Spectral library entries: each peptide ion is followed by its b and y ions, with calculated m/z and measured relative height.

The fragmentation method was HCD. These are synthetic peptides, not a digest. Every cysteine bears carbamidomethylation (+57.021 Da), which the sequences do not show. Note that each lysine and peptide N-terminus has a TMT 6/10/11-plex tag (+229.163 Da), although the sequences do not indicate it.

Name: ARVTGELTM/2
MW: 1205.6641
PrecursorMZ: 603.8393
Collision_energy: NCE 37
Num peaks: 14
150.058 21 y1
251.106 30 y2
301.207 2 b1
329.216 2 b4++
357.727 5 b5++
422.248 100 b6++
457.308 4 b2
478.790 31 b7++
529.314 28 b8++
714.446 4 b5
843.489 52 b6
906.471 1 y8
956.573 12 b7
1057.620 3 b8

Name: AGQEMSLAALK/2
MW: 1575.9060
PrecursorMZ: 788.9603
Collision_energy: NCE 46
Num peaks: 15
301.207 56 b1
358.229 49 b2
376.276 62 y1
486.287 60 b3
489.360 24 y2
560.397 25 y3
615.330 100 b4
631.434 13 y4
744.518 6 y5
746.370 46 b5
831.550 5 y6
833.402 63 b6
946.487 24 b7
1017.524 18 b8
1088.561 5 b9

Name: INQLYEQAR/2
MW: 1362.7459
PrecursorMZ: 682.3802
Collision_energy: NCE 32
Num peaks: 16
175.119 89 y1
246.156 9 y2
343.254 63 b1
374.215 48 y3
457.297 26 b2
503.257 13 y4
585.356 64 b3
666.321 22 y5
698.440 85 b4
779.405 25 y6
861.503 53 b5
907.463 20 y7
990.546 57 b6
1021.506 100 y8
1118.604 25 b7
1189.641 31 b8

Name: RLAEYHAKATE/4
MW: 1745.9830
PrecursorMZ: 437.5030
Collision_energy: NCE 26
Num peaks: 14
148.060 21 y1
193.639 4 b1++
249.108 24 y2
333.857 46 b6+++
350.221 22 b4++
357.536 31 b7+++
374.724 8 y5++
431.753 28 b5++
476.622 80 b8+++
500.282 100 b6++
533.984 31 b10+++
535.801 8 b7++
677.403 19 y4
748.440 13 y5

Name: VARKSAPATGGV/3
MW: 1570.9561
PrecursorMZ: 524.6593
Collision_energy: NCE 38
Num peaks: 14
118.086 79 y1
175.108 93 y2
232.129 29 y3
329.239 7 b1
333.177 14 y4
500.837 14 b5++
501.267 29 y6
536.356 43 b6++
584.882 29 b7++
620.401 86 b8++
622.370 21 y11++
670.924 57 b9++
699.435 100 b10++
727.946 100 b11++

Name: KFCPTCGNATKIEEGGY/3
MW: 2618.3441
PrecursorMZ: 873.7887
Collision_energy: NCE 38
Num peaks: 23
182.081 31 y1
239.103 16 y2
294.218 23 b1++
296.124 9 y3
367.752 19 b2++
447.767 100 b3++
496.294 6 b4++
546.817 50 b5++
587.428 41 b1
626.833 28 b6++
655.344 29 b7++
655.843 11 y10++
712.365 76 b8++
734.497 17 b2
747.884 26 b9++
798.407 19 b10++
894.527 27 b3
977.036 19 b11++
1024.551 26 y7
1125.599 16 y8
1196.636 14 y9
1310.679 8 y10
1367.700 12 y11

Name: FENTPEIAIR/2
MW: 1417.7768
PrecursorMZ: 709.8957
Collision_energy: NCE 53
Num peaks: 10
175.119 100 y1
288.203 9 y2
359.240 9 y3
377.239 32 b1
472.324 12 y4
506.281 34 b2
620.324 32 b3
698.420 5 y6
721.372 18 b4
947.467 6 b6

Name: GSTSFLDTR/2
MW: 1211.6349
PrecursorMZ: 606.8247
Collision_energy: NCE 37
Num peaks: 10
175.119 10 y1
276.167 100 y2
287.192 3 b1
374.224 4 b2
391.194 1 y3
475.271 4 b3
562.303 11 b4
709.372 14 b5
822.456 6 b6
937.483 41 b7

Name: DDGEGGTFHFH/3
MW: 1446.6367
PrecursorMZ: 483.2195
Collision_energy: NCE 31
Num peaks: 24
156.077 34 y1
220.606 10 y3++
294.140 21 y4++
303.145 33 y2
344.664 19 y5++
345.197 7 b1
373.174 18 y6++
401.685 35 y7++
440.204 28 y3
460.224 32 b2
494.717 2 y9++
517.246 100 b3
552.231 1 y10++
573.257 6 b9++
587.273 22 y4
646.288 36 b4
646.791 3 b10++
688.320 8 y5
703.310 11 b5
745.342 7 y6
760.331 17 b6
802.363 14 y7
861.379 6 b7
1008.447 3 b8